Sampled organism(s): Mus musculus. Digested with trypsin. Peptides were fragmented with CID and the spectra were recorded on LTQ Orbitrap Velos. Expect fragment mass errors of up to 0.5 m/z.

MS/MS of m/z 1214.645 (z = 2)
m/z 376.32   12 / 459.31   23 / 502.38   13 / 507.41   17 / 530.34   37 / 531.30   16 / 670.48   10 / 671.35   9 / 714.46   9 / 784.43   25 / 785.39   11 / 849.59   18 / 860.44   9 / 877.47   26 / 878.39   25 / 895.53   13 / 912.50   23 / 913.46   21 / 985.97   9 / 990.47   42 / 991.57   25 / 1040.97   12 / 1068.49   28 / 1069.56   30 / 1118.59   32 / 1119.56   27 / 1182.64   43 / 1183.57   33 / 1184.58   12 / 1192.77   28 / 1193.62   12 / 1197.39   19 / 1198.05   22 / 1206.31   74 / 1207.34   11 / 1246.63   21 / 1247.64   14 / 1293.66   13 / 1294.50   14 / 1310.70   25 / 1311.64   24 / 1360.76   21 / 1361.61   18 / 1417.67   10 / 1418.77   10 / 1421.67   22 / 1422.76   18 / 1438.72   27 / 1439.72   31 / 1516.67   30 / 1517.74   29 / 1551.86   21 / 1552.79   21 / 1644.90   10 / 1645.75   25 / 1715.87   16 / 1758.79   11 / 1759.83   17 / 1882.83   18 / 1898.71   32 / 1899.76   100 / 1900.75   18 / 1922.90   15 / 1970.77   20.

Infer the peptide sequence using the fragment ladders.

The precursor ion at m/z 1214.645 carries charge 2+, so its neutral mass is 2427.275 Da.

y series (read from the C-terminus; start 19.018, water plus a proton):
y1 376.32: +357.30 = K(+229.16)
y2 507.41: +131.09 = M
y3 670.48: +163.07 = Y
y4 784.43: +113.95 = N
y5 912.50: +128.07 = Q
y? 1068.49: +155.99 = a mass that would fit R, or G + V
y? 1182.64: +114.15 = N
y? 1310.70: +128.06 = Q
y? 1438.72: +128.02 = Q
y? 1551.86: +113.14 = L/I
Remainder from the last y ion to MH+: 876.42 = a gap (residues unknown)

b series, N-terminal end first, starting from the mass of a proton (1.007):
b2 459.31: +458.30 = a mass that would fit D + N, or Q + T, after taking off the terminal +229.16
b3 530.34: +71.03 = A
b5 714.46: +184.12 = a mass that would fit A + L/I, or P + S
b6 877.47: +163.01 = Y
b7 990.47: +113.00 = L/I
b8 1118.59: +128.12 = Q
b9 1246.63: +128.04 = Q
b10 1360.76: +114.13 = N
b11 1417.67: +56.91 = G
b12 1516.67: +99.00 = V
b13 1644.90: +128.23 = Q
b14 1758.79: +113.89 = N
Subtracting water and the last b ion from MH+: 651.48 = a gap (residues unknown)

Together the steps give [458.30 Da]A[184.12 Da]YLQQNGVQNYMK(tmt), with each open stretch written as its mass. L stands for leucine or isoleucine, which have the same mass.

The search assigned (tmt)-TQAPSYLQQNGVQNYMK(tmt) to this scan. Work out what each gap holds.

458.30: (tmt)-TQ, 458.269 by calculation
184.12: PS, 184.085 by calculation
The peptide's calculated mass is 2427.262 Da.

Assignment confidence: 99%
Peak labels: 376.32 is y1+; 459.31 is b2+; 502.38 is a3+; 507.41 is y2+; 530.34 is b3+; 531.30 is b3+ isotope; 670.48 is y3+; 714.46 is b5+; 784.43 is y4+; 785.39 is y4+ isotope; 860.44 is b6-NH3+; 877.47 is b6+; 895.53 is y5-NH3+; 912.50 is y5+; 985.97 is y15++; 990.47 is b7+; 991.57 is b7+ isotope; 1068.49 is y7+; 1118.59 is b8+; 1119.56 is b8+ isotope; 1182.64 is y8+; 1183.57 is y8+ isotope; 1246.63 is b9+; 1247.64 is b9+ isotope; 1293.66 is y9-NH3+; 1310.70 is y9+; 1311.64 is y9+ isotope; 1360.76 is b10+; 1361.61 is b10+ isotope; 1417.67 is b11+; 1418.77 is b11+ isotope; 1421.67 is y10-NH3+; 1422.76 is y10-NH3+ isotope; 1438.72 is y10+; 1516.67 is b12+; 1517.74 is b12+ isotope; 1551.86 is y11+; 1552.79 is y11+ isotope; 1644.90 is b13+; 1758.79 is b14+